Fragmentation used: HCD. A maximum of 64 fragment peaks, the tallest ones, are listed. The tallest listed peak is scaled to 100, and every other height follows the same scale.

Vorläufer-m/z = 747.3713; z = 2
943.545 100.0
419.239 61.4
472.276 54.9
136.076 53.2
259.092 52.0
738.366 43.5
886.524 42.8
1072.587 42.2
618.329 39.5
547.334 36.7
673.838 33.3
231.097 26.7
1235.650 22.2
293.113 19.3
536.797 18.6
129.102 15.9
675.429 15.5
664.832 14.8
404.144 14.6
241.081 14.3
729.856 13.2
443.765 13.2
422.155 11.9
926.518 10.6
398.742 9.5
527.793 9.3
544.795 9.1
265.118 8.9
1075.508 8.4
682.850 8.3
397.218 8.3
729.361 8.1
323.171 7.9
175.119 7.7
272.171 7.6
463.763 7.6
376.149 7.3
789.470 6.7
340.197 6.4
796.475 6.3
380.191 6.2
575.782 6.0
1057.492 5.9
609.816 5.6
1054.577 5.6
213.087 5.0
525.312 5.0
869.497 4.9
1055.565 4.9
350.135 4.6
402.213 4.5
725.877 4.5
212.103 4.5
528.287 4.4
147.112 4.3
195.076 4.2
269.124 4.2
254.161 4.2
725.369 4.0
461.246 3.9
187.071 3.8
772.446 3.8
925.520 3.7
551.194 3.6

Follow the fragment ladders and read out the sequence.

The precursor ion at m/z 747.3713 carries charge 2+, so its neutral mass is 1492.728 Da.

y ladder as read from the C-terminus, with water plus a proton (19.018) as the base:
y? 419.239: +400.221 = a gap of unknown composition
y? 547.334: +128.095 = K
y? 675.429: +128.095 = K
y? 789.470: +114.041 = N
y? 886.524: +97.054 = P
y? 943.545: +57.021 = G
y? 1072.587: +129.042 = E
y? 1235.650: +163.063 = Y
Delta (MH+ - last y): 258.09 = a gap consistent with E + E

The b ions, taken from the N-terminus, build up from a proton (1.007):
b2 259.092: +258.085 = a gap consistent with E + E
b3 422.155: +163.063 = Y
b4 551.194: +129.039 = E
b? 1075.508: +524.314 = a gap of unknown composition
Last b ion to whole peptide (MH+, less water): 400.22 = a gap of unknown composition

That gives <258.085>YEGPNKK<400.221>; these steps do not settle the rest.

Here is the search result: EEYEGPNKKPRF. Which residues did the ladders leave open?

EE accounts for the 258.085 gap (calc. 258.085).
PRF accounts for the 400.221 gap (calc. 400.222).
Its calculated mass is 1492.731 Da, and the precursor gives 1492.728.

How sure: 99%
What each peak is: 419.239 is y3, 547.334 is y4, 675.429 is y5, 789.470 is y6, 886.524 is y7, 443.765 is y7++, 943.545 is y8, 472.276 is y8++, 1072.587 is y9, 536.797 is y9++, 1235.650 is y10, 618.329 is y10++, 682.850 is y11++, 259.092 is b2, 422.155 is b3, 551.194 is b4, 1075.508 is b9, 664.832 is b11++, 402.213 is y3-NH3, 772.446 is y6-NH3, 869.497 is y7-NH3, 926.518 is y8-NH3, 463.763 is y8-NH3++, 1054.577 is y9-H2O, 1055.565 is y9-NH3, 527.793 is y9-H2O++, 528.287 is y9-NH3++, 609.816 is y10-NH3++, 673.838 is y11-H2O++, 241.081 is b2-H2O, 404.144 is b3-H2O, 1057.492 is b9-H2O, 231.097 is a2, 738.366 is precursor-H2O++, 187.071 is EG internal, 212.103 is PN internal, 254.161 is PR internal, 265.118 is EY-CO internal, 269.124 is GPN internal, 293.113 is EY internal, 340.197 is PNK internal, 350.135 is YEG internal, 397.218 is GPNK internal, 136.076 is immonium Y